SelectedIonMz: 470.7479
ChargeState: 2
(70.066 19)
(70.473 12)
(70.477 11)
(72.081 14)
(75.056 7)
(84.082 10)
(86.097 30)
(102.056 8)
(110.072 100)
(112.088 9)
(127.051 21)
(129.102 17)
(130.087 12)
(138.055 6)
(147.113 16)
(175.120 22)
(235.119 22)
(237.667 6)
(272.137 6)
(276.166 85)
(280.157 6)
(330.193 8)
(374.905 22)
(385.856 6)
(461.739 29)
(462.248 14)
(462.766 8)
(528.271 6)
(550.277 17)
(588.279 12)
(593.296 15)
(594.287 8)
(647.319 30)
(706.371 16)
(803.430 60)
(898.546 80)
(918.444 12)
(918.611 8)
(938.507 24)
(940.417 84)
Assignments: 175.120 y1, 276.166 y2, 593.296 y5, 706.371 y6, 803.430 y7, 235.119 b2, 330.193 b3-18, 647.319 b6-18, 461.739 precursor-18(2+), 528.271 int(PLTTD), 70.066 Imm-P, 86.097 Imm-L/I, 110.072 Imm-H, 112.088 Imm-R-17
Best candidate: HPLTTDTR
Confidence in the match: 0.98
Formula: C39H65N13O14
Monoisotopic mass: 939.4774 Da
Matched intensity: 50%
Protein: Nucleotide-binding protein PA4465 (PA4465, Q9HVV3)
Location: 108-115
Order taken from the database: T4-D6

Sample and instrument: Sample origin: Pseudomonas aeruginosa BWHPSA046. Recorded for this sample: strain: PAO1; material: total cell lysate; extract: streptavidin enrichment of desthiobiotin-clicked proteins. Digestion: trypsin. The spectra were recorded on Q Exactive Plus. The software merged each recognised isotope cluster into one peak at charge 1.